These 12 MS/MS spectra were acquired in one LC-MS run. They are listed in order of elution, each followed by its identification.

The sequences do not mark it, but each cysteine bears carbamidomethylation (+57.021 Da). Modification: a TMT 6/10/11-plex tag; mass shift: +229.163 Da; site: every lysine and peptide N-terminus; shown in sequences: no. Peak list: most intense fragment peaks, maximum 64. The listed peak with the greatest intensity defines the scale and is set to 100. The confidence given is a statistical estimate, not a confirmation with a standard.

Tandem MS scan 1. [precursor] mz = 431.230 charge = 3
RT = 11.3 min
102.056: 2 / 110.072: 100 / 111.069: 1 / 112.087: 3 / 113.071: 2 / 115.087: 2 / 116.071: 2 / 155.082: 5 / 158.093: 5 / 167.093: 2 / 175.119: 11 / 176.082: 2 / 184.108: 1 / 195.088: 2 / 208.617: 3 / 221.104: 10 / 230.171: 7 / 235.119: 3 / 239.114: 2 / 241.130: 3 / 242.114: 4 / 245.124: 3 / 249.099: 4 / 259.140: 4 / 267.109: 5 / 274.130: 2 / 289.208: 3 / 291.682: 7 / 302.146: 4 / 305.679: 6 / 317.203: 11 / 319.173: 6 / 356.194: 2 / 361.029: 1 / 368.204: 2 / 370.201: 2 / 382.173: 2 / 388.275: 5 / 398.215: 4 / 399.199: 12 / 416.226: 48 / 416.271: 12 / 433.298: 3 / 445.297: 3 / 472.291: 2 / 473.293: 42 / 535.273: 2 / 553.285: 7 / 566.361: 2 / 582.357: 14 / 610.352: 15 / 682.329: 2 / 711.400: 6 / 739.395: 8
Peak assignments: y1 +R = 175.119; y3 +GS = 319.173; y4 +P = 416.226; y4^2+ = 208.617; y5 +H = 553.285; y6 +E = 682.329; b1 +S = 317.203; b2 +V = 416.271; b3 +G = 473.293; b4 +H = 610.352; b4^2+ = 305.679; b5 +E = 739.395; b5^2+ = 370.201; y1-NH3 = 158.093; y2-NH3 = 245.124; y3-NH3 = 302.146; y4-H2O = 398.215; y4-NH3 = 399.199; y5-H2O = 535.273; a1 = 289.208; a2 = 388.275; a3 = 445.297; a4 = 582.357; a5 = 711.400; internal-PG = 155.082; internal-GH-CO = 167.093; internal-GH = 195.088; internal-HP = 235.119; internal-HE-CO = 239.114; internal-PGS = 242.114; internal-HE-H2O = 249.099; internal-HE = 267.109; imm E = 102.056; imm H = 110.072; imm R-NH3 = 112.087; tag ion = 230.171
Proposed peptides:
1) SVGHEHPGSR: 99%

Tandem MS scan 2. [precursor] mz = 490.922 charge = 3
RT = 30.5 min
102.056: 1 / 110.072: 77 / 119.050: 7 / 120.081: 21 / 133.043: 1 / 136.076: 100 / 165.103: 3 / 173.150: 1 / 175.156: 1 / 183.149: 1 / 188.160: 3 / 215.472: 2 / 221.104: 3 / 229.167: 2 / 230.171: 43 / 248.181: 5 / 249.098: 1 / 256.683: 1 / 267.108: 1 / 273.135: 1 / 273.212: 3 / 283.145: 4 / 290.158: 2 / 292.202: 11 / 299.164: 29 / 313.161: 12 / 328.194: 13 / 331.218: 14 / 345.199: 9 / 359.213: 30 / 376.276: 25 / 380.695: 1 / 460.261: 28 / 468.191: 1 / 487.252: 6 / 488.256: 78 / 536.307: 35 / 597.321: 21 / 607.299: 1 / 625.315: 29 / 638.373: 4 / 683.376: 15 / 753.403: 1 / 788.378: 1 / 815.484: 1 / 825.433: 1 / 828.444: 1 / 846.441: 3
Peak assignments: y1 +K = 376.276; y2 +C = 536.307; y3 +F = 683.376; y4 +Y = 846.441; b1 +E = 359.213; b2 +E = 488.256; b3 +H = 625.315; b3^2+ = 313.161; b4 +Y = 788.378; b3-H2O = 607.299; a1 = 331.218; a2 = 460.261; a3 = 597.321; internal-EH-H2O = 249.098; internal-EH = 267.108; imm E = 102.056; imm H = 110.072; imm F = 120.081; imm C(cam) = 133.043; imm Y = 136.076; tag ion = 230.171
Proposed peptides:
1) EEHYFCK: 99%

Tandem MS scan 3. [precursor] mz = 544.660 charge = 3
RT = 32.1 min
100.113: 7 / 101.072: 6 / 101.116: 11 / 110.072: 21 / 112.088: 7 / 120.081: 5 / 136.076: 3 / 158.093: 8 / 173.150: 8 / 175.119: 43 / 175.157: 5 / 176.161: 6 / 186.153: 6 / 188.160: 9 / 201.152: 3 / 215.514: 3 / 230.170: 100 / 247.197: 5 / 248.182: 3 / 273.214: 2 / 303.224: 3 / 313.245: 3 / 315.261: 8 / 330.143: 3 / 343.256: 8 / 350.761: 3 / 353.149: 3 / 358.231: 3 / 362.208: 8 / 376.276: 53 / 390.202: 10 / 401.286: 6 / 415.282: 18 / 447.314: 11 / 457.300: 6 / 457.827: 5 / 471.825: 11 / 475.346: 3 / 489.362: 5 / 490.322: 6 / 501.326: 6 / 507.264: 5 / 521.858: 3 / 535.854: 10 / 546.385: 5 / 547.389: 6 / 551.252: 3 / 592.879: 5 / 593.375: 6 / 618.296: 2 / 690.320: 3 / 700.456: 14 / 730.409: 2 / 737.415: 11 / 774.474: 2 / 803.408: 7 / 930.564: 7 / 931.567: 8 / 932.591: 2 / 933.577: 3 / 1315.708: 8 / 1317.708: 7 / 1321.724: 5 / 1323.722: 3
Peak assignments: y1 +R = 175.119; y6 = 690.320; y7 +I = 803.408; b1 +I = 343.256; b2^2+ +K = 350.761; b3^2+ +E = 415.282; b4^2+ +I = 471.825; b5^2+ +Q = 535.854; b6^2+ +N = 592.879; y1-NH3 = 158.093; y3-NH3 = 330.143; a1 = 315.261; imm Q = 101.072; imm R-NH3 = 112.088; tag ion = 230.170; b6^2+ M+1 = 593.375
Proposed peptides:
1) IKEIQNTGDR: 90%

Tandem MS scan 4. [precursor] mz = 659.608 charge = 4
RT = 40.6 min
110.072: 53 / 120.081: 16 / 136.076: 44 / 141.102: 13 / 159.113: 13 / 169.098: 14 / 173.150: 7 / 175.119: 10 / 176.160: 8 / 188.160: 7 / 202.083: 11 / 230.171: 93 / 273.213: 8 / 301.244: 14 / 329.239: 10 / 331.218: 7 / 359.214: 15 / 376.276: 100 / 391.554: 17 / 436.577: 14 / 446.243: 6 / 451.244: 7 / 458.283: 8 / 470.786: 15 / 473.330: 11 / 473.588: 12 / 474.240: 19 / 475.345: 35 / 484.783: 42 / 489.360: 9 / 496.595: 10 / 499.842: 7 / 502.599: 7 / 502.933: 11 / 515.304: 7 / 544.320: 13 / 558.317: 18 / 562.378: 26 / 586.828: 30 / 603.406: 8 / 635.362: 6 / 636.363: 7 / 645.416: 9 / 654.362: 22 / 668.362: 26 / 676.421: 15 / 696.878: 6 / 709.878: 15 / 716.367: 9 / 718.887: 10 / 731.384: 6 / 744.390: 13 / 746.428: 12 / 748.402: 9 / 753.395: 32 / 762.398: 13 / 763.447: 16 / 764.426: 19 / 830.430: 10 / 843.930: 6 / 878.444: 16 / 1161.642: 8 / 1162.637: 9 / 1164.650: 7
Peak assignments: y1 +K = 376.276; y2 +V = 475.345; y3 +S = 562.378; y4 +N = 676.421; y5 +S = 763.447; b1 +E = 359.214; b2 +D = 474.240; b4^2+ +KH = 484.783; b5^2+ +F = 558.317; b6^2+ +G = 586.828; b6^3+ = 391.554; b7^2+ +Y = 668.362; b8^2+ +T = 718.887; b9^2+ +S = 762.398; b10^2+ +Y = 843.930; y5-NH3 = 746.428; b8-H2O^2+ = 709.878; b9-H2O^2+ = 753.395; b11-H2O^2+ = 878.444; a1 = 331.218; a2 = 446.243; internal-SN = 202.083; imm H = 110.072; imm F = 120.081; imm Y = 136.076; tag ion = 230.171
Proposed peptides:
1) EDKHFGYTSYSVSNSVK: 99%

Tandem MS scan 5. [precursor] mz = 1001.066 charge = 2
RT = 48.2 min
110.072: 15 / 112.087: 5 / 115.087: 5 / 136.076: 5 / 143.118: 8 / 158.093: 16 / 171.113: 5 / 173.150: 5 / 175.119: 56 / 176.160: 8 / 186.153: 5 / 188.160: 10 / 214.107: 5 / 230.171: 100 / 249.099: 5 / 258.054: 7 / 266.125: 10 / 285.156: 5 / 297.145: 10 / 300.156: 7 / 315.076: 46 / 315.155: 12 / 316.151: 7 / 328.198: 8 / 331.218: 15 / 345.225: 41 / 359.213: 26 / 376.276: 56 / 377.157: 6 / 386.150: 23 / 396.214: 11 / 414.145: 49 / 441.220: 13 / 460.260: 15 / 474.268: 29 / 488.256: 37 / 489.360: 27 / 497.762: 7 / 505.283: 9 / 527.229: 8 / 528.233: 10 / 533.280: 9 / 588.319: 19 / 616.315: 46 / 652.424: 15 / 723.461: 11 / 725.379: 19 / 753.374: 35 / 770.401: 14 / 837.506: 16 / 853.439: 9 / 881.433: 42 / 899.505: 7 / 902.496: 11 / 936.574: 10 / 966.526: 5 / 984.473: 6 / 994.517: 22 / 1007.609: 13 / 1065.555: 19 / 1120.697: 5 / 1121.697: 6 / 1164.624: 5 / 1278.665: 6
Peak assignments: y1 +K = 376.276; y2 +L = 489.360; y3 +Y = 652.424; y4 +A = 723.461; y5 +N = 837.506; y6 +V = 936.574; y7 +A = 1007.609; y8 +L = 1120.697; b1 +E = 359.213; b2 +E = 488.256; b3 +Q = 616.315; b4 +H = 753.374; b5 +Q = 881.433; b6 +L = 994.517; b6^2+ = 497.762; b7 +A = 1065.555; b7^2+ = 533.280; b8 +V = 1164.624; b9 +N = 1278.665; a1 = 331.218; a2 = 460.260; a3 = 588.319; a4 = 725.379; a5 = 853.439; a6 = 966.526; internal-AV-CO = 143.118; internal-AV = 171.113; internal-QH = 266.125; internal-AVN = 285.156; imm H = 110.072; imm Y = 136.076; tag ion = 230.171; y8 M+1 = 1121.697
Proposed peptides:
1) EEQHQLAVNAYLK: 99%

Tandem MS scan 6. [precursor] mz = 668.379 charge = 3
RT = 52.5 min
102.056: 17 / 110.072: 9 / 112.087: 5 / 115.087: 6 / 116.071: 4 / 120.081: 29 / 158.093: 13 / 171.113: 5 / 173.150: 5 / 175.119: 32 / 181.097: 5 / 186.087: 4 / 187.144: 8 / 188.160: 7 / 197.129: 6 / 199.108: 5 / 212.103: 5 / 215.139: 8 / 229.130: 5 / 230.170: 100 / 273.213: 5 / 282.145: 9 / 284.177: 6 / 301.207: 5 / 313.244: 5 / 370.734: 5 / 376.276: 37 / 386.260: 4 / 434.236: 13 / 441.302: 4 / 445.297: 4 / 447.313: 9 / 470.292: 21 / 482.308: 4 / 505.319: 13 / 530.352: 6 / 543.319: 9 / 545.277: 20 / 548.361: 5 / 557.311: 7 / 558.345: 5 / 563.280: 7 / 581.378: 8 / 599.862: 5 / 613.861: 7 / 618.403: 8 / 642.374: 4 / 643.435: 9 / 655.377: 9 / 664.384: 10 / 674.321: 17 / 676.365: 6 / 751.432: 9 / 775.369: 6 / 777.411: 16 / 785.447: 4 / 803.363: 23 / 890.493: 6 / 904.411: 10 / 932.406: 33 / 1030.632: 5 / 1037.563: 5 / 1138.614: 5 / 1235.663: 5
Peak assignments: y1 +R = 175.119; y4 +STA = 434.236; y5 +E = 563.280; y5^2+ = 282.145; y6 +I = 676.365; y7 +T = 777.411; y8 +I = 890.493; y9 +F = 1037.563; y10 +T = 1138.614; y11 +P = 1235.663; b8^2+ = 557.311; b9^2+ +I = 613.861; b10^2+ +T = 664.384; b12^2+ +IE = 785.447; y1-NH3 = 158.093; y2-NH3 = 229.130; b2-NH3 = 470.292; b3-NH3^2+ = 284.177; b5-NH3 = 751.432; b10-H2O^2+ = 655.377; imm E = 102.056; imm R-NH3 = 112.087; imm F = 120.081; tag ion = 230.170
Proposed peptides:
1) TRPPSPTFITIESTAR: 99%

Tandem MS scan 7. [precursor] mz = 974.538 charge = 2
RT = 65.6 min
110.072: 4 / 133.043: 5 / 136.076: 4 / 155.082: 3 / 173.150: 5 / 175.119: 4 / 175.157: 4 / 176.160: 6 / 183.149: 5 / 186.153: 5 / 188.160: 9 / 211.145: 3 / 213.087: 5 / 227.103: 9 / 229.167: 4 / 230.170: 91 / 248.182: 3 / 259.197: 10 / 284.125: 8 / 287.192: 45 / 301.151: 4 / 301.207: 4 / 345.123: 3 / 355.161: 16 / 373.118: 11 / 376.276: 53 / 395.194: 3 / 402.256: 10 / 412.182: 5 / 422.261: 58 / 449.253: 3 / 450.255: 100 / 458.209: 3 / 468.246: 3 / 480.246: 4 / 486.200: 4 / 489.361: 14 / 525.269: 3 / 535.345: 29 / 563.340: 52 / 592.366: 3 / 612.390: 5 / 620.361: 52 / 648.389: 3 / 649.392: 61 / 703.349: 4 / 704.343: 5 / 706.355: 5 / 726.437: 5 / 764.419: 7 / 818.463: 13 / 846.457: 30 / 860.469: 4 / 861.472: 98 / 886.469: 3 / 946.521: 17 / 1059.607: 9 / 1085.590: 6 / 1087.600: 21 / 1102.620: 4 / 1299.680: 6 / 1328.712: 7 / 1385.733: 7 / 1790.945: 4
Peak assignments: y1 +K = 376.276; y2 +L = 489.361; y3 +C = 649.392; y4 +D = 764.419; y5 +P = 861.472; y7 +QL = 1102.620; y9 +PE = 1328.712; y10 +G = 1385.733; b1 +G = 287.192; b2 +Y = 450.255; b3 +L = 563.340; b4 +G = 620.361; b6 +PE = 846.457; b8 +QL = 1087.600; b10 +PD = 1299.680; y7-NH3 = 1085.590; a1 = 259.197; a2 = 422.261; a3 = 535.345; a4 = 592.366; a6 = 818.463; a8 = 1059.607; internal-GP = 155.082; internal-LP-CO = 183.149; internal-LP = 211.145; internal-PD = 213.087; internal-PE = 227.103; internal-GPE = 284.125; internal-PEQ = 355.161; internal-PDC = 373.118; internal-GPEQ = 412.182; internal-PEQL = 468.246; internal-LPDC = 486.200; imm C(cam) = 133.043; imm Y = 136.076; tag ion = 230.170
Proposed peptides:
1) GYLGPEQLPDCLK: 99%

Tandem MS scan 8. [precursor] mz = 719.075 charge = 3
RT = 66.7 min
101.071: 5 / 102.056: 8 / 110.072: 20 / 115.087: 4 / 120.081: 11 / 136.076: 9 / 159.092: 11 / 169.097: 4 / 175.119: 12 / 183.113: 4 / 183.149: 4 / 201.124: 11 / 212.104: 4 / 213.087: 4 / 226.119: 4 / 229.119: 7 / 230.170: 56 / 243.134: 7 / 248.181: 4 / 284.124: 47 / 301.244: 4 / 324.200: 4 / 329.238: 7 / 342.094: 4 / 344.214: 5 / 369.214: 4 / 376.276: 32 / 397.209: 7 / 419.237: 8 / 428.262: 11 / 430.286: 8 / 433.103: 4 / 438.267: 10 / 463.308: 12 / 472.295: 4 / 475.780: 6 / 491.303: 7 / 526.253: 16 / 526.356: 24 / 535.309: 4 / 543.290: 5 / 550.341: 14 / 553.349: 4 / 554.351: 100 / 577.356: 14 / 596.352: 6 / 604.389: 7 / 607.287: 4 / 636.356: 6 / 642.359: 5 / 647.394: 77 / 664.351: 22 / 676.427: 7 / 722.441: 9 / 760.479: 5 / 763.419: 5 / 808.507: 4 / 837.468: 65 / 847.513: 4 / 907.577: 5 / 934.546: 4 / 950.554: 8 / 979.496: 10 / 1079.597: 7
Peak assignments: y1 +K = 376.276; y2 +S = 463.308; y3 +S = 550.341; y4 +P = 647.394; y4^2+ = 324.200; y5 +L = 760.479; y6 +S = 847.513; y7 +S = 934.546; b2 +GG = 344.214; b4 +PI = 554.351; b6 +PA = 722.441; b7 +D = 837.468; b8 +L = 950.554; b9 +E = 1079.597; a4 = 526.356; internal-PA = 169.097; internal-SL-H2O = 183.113; internal-SL = 201.124; internal-DL = 229.119; internal-LE = 243.134; internal-PAD = 284.124; internal-IPAD = 397.209; internal-PADLE = 526.253; imm E = 102.056; tag ion = 230.170
Proposed peptides:
1) GGPIPADLEAASSLPSSK: 99%
Another precursor seems to contribute: TFGEVTDLDNEVNGM(ox)LR, charge 3, m/z 719.03; its peaks: y1 = 175.119; b3 = 535.309; b4 = 664.351; b5 = 763.419; b7 = 979.496

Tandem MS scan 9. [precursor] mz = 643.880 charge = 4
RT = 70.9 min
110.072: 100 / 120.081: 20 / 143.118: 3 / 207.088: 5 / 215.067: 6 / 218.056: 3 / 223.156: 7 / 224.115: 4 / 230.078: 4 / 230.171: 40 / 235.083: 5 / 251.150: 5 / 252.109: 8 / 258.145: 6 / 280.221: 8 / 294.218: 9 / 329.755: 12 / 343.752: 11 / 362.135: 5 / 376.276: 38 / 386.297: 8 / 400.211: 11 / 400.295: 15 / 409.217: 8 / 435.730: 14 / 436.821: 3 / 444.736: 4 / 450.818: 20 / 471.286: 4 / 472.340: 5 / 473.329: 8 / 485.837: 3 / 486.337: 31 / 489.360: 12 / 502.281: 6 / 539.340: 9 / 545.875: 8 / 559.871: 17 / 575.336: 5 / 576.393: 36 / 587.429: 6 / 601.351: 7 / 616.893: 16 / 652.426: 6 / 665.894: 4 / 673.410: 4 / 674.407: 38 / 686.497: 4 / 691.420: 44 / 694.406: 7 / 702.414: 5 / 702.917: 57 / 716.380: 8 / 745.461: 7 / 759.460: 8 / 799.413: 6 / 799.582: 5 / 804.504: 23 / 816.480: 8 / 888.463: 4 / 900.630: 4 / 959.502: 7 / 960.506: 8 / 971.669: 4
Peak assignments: y1 +K = 376.276; y2 +L = 489.360; y3 +S = 576.393; y4 +D = 691.420; y5 +L = 804.504; y6^2+ +H = 471.286; b1 +K = 587.429; b1^2+ = 294.218; b2 +V = 686.497; b2^2+ = 343.752; b3 +I = 799.582; b3^2+ = 400.295; b4 +T = 900.630; b4^2+ = 450.818; b5 +A = 971.669; b5^2+ = 486.337; b6^2+ +F = 559.871; b7^2+ +N = 616.893; b8^2+ +D = 674.407; b9^2+ +G = 702.917; b10^2+ +L = 759.460; b11^2+ +N = 816.480; y4-H2O = 673.410; b8-NH3^2+ = 665.894; b9-NH3^2+ = 694.406; internal-HL-CO = 223.156; internal-NH-CO = 224.115; internal-ND = 230.078; internal-HL = 251.150; internal-NH = 252.109; imm H = 110.072; imm F = 120.081; tag ion = 230.171
Proposed peptides:
1) KVITAFNDGLNHLDSLK: 90%

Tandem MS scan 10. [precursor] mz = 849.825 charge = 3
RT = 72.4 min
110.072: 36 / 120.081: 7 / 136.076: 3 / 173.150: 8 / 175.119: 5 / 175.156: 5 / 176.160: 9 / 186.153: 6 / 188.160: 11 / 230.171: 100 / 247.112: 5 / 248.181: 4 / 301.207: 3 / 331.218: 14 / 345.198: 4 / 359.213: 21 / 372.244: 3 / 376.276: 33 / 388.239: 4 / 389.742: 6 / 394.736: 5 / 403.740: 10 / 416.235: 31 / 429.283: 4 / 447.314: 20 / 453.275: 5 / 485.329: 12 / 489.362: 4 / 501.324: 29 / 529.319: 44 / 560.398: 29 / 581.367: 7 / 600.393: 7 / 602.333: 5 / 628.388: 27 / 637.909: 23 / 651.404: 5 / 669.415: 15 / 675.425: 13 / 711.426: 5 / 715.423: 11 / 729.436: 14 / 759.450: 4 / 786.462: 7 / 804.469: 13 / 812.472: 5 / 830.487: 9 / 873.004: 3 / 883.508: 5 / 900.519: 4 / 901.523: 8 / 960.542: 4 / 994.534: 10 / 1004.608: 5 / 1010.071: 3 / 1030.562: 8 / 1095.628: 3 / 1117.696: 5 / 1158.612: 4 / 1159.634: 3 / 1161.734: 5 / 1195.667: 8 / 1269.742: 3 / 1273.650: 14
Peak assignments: y1 +K = 376.276; y2 +A = 447.314; y3 +I = 560.398; y4 +D = 675.425; y5 +E = 804.469; y6 +K = 1161.734; y6^2+ = 581.367; y7^2+ +I = 637.909; y9^2+ +QD = 759.450; y13^2+ = 960.542; y14^2+ +V = 1010.071; b1 +E = 359.213; b2 +G = 416.235; b3 +I = 529.319; b4 +V = 628.388; b5 +T = 729.436; b6 +T = 830.487; b7 +A = 901.523; b8 +E = 1030.562; b9 +Q = 1158.612; b10 +D = 1273.650; b14^2+ = 994.534; y5-H2O = 786.462; b5-H2O = 711.426; b6-H2O = 812.472; b7-H2O = 883.508; a1 = 331.218; a2 = 388.239; a3 = 501.324; a4 = 600.393; internal-KED = 602.333; internal-DIKE = 715.423; tag ion = 230.171
Proposed peptides:
1) EGIVTTAEQDIKEDIAK: 99%

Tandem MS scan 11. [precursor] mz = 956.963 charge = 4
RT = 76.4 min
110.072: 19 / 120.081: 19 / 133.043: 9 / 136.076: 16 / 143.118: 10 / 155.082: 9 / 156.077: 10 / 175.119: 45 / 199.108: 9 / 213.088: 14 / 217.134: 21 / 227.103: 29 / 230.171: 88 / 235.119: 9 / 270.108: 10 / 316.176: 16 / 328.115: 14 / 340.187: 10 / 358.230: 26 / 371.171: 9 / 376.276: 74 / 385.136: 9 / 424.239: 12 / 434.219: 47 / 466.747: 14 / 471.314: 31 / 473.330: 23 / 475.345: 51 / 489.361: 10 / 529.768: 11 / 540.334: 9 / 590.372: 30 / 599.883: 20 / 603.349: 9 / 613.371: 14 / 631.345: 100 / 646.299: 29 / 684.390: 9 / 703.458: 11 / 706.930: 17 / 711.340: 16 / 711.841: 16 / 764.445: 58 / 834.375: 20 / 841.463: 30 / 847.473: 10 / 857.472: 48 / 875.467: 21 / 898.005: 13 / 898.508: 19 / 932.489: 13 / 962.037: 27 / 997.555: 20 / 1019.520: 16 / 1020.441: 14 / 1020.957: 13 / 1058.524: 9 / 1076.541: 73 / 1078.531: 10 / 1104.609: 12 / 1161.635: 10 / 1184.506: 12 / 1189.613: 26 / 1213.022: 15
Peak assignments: y1 +R = 175.119; y3 +VC = 434.219; y5 +PD = 646.299; y9^2+ = 711.340; y11^2+ +MD = 834.375; b1 +Q = 358.230; b2 +I = 471.314; b3 +C = 631.345; b5 +PF = 875.467; b6 +G = 932.489; b7 +S = 1019.520; b8 +G = 1076.541; b8-H2O = 1058.524; a3 = 603.349; a5 = 847.473; internal-GPD = 270.108; internal-PDD = 328.115; internal-GPDD = 385.136; imm F = 120.081; imm C(cam) = 133.043; tag ion = 230.171; y9^2+ M+1 = 711.841
Proposed peptides:
1) QICPFGSGIIVGPDDSAVDMDECKEPDVCR: 90%

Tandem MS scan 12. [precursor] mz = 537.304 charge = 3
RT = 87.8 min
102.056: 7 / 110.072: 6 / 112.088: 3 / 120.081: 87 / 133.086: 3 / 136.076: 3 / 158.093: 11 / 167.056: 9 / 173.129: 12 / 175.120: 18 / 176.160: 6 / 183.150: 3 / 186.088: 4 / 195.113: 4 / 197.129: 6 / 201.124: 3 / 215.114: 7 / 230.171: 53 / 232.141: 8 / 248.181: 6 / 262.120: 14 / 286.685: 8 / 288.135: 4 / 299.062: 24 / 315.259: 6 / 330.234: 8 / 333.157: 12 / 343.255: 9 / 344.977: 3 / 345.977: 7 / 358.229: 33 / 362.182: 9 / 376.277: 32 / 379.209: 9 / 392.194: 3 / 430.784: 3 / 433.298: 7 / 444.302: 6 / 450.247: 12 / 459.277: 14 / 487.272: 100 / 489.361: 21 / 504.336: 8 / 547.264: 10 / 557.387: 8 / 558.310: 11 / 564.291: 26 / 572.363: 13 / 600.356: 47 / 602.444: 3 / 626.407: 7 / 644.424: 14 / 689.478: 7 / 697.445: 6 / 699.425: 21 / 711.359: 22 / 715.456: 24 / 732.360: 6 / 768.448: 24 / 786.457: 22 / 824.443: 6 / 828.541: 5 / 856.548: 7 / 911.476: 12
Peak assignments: y1 +R = 175.120; y2 +G = 232.141; y3 +F = 379.209; y4 +A = 450.247; y5 +N = 564.291; y6 +F = 711.359; y7 +L = 824.443; y8 +S = 911.476; b1 +Q = 358.229; b2 +E = 487.272; b3 +I = 600.356; b4 +V = 699.425; b5 +S = 786.457; y1-NH3 = 158.093; y2-NH3 = 215.114; y3-NH3 = 362.182; y5-NH3 = 547.264; b5-H2O = 768.448; a1 = 330.234; a2 = 459.277; a3 = 572.363; internal-SL-CO = 173.129; internal-NA = 186.088; internal-SL = 201.124; internal-FN = 262.120; internal-FNA = 333.157; imm E = 102.056; imm R-NH3 = 112.088; imm F = 120.081; tag ion = 230.171
Proposed peptides:
1) QEIVSLFNAFGR: 99%

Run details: The sample originates from Mus musculus. Conditions of this sample: material: skeletal muscle. Proteins were digested with trypsin. Measurements were performed with Q Exactive HF as the instrument.